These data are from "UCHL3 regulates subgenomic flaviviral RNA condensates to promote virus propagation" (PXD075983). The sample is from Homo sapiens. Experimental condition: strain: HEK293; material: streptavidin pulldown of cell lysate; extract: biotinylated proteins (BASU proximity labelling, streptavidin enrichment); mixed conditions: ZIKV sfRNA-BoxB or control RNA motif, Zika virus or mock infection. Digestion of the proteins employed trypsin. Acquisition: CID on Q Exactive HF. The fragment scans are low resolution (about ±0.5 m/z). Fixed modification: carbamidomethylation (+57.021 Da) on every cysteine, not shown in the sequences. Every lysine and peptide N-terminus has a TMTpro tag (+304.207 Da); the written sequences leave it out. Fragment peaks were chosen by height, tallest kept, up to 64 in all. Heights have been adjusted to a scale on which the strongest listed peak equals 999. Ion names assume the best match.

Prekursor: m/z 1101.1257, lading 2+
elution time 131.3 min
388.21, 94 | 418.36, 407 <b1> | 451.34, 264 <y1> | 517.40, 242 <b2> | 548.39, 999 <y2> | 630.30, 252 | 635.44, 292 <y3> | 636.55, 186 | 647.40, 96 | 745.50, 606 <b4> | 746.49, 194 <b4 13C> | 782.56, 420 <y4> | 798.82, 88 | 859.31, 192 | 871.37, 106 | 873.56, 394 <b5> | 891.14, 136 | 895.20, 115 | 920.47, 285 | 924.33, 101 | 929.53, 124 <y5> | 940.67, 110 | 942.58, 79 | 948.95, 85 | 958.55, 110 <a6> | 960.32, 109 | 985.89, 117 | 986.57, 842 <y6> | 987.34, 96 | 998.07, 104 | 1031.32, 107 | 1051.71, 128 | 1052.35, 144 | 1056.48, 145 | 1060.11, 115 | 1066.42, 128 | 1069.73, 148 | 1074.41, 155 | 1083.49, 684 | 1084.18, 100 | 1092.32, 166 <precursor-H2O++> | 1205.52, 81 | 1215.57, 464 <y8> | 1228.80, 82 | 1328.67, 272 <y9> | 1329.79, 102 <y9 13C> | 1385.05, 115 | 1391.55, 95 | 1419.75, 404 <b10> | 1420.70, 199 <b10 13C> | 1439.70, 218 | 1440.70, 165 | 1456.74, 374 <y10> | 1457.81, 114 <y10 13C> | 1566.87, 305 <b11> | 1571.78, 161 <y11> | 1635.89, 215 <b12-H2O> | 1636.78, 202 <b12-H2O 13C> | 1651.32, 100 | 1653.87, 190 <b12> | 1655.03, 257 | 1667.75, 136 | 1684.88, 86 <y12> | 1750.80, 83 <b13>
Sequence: LVIDQIDNGFFSPK, probability 99%
Mods: only the fixed ones | Theoretical neutral mass: 2200.2389 Da | Precursor mass error: -0.9 ppm | Intensity explained: 60% | Bonds covered: 12 of 13 | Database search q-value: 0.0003 | Species: Homo sapiens | Measured neutral mass: 2200.237 Da